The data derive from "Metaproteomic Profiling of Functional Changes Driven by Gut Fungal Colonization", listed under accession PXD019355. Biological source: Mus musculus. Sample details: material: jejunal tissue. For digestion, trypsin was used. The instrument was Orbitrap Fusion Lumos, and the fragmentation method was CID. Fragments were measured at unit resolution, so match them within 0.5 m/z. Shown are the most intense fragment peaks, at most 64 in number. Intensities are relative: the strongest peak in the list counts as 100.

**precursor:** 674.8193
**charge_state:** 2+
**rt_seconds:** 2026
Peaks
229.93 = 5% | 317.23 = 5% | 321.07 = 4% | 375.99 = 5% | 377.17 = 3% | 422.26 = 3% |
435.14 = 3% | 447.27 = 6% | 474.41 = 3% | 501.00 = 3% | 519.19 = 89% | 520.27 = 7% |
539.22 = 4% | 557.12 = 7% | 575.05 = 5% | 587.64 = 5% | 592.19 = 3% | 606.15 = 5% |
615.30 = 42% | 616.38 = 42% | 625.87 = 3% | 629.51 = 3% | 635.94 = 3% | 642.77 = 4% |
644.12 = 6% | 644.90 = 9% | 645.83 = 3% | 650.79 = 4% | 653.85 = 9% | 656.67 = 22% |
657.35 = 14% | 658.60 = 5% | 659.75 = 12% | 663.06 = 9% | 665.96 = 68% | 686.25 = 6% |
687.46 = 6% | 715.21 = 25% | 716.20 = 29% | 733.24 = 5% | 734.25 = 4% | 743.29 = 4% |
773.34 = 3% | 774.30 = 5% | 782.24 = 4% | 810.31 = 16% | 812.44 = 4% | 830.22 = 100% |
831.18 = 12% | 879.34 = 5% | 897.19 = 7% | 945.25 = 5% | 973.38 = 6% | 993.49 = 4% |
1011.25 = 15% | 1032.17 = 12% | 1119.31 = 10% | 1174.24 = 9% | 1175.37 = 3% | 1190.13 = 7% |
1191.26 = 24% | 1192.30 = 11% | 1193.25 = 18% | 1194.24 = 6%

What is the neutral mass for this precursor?
1347.624 Da, which is the difference m/z − 1.00728 multiplied by 2.

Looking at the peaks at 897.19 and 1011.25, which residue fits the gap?
The gap comes to 114.06. The residue that fits is asparagine (N), residue mass 114.04.

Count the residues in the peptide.
Residues: 10.

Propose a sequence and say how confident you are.
(tmt)-SSDSGFSNYR
Conf.: 99%
Could also be: n/a

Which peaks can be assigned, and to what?
y(4) (539.22), y(5) (686.25), y(6) (743.29), y(7) (830.22), y(8) (945.25), y(9) (1032.17), b(3) (519.19), b(4) (606.15), b(5) (663.06), b(6) (810.31), b(7) (897.19), b(8) (1011.25), b(9) (1174.24), b(3)-H2O (501.00), b(7)-H2O (879.34), a(2) (375.99), a(6) (782.24), precursor-H2O 2+ (665.96), b(3) isotope (520.27), y(7) isotope (831.18), b(9) isotope (1175.37)

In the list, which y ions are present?
y4, y5, y6, y7, y8 and y9.

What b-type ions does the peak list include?
b3, b4, b5, b6, b7, b8 and b9.

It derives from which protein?
Diacylglycerol O-acyltransferase 1 (Dgat1, Q9Z2A7), residues 86 to 95.

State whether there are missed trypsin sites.
No missed sites.